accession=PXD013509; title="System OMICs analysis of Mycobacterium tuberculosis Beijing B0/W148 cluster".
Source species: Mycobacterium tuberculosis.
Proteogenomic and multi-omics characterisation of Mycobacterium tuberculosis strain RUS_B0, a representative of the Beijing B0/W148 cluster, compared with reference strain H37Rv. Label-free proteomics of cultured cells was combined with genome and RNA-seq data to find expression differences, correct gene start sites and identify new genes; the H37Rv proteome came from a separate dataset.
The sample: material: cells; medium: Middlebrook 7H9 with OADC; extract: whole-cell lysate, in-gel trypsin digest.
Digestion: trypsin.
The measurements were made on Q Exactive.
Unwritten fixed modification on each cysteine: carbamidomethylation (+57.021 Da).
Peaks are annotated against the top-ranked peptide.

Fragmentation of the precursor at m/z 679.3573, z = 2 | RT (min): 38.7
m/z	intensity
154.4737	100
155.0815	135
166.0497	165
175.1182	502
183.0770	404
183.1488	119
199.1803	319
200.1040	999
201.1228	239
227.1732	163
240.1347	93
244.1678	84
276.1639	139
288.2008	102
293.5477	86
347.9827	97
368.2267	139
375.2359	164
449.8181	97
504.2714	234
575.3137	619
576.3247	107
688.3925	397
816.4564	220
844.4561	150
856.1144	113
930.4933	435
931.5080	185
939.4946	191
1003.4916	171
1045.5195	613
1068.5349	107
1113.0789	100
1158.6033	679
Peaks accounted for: y1 at 175.1182, y2 at 276.1639, y3 at 375.2359, y4 at 504.2714, y5 at 575.3137, y6 at 688.3925, y7 at 816.4564, y8 at 930.4933, y9 at 1045.5195, y10 at 1158.6033, b2 at 200.1040, b2-NH3 at 183.0770, int. VT at 201.1228
Shortlist:
1. AQLDNQLAEVTR | 0.99
Formula: C56H96N18O21
Theoretical neutral mass: 1356.6997 Da
Precursor error: +0.2 ppm
Bond coverage: 10 of 11
From protein: Pyridoxine 5'-phosphate oxidase (pdxH, P9WIJ1)
Protein positions: 163-174